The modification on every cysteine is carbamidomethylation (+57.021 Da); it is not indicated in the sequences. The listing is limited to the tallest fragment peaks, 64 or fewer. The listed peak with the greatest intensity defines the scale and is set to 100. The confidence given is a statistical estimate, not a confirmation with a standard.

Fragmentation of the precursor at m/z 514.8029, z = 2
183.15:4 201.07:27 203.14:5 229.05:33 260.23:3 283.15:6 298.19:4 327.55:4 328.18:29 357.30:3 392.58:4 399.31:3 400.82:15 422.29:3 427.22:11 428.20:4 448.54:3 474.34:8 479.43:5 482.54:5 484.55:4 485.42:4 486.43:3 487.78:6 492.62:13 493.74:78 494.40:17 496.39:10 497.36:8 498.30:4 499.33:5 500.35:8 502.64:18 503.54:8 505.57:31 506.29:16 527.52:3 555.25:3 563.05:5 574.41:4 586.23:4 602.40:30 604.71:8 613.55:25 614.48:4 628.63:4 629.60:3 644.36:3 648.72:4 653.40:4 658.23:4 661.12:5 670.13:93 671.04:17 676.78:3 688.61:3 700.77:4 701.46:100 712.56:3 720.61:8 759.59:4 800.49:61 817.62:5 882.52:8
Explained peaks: y2 260.23, y4 474.34, y5 602.40, y6 701.46, y7 800.49, y7²⁺ 400.82, b2 229.05, b3 328.18, b4 427.22, b5 555.25, b8 882.52, b6-NH3 653.40, a2 201.07, a4 399.31, precursor-H2O²⁺ 505.57, b4 isotope 428.20
ID: DLVVQDVLK [confident, 99%]
Mods: none
Chemical formula: C46H81N11O15
Monoisotopic mass: 1027.5914 Da
Mass error: -0.1 ppm
Intensity explained: 44%
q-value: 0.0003
Observed mass: 1027.591 Da

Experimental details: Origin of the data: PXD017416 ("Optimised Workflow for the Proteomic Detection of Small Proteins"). Organism of origin: Bacillus subtilis subsp. subtilis str. 168. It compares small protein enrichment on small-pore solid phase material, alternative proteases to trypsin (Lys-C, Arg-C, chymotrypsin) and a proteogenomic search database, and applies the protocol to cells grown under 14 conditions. Sample conditions: strain: 168 trp+; material: cells; extract: Lys-C digest; method: LTQ Orbitrap Elite, CID. Peptides were produced with trypsin as the protease. MS2 fragmentation method: CID. Fragment masses are of low resolution, good to about 0.5 m/z.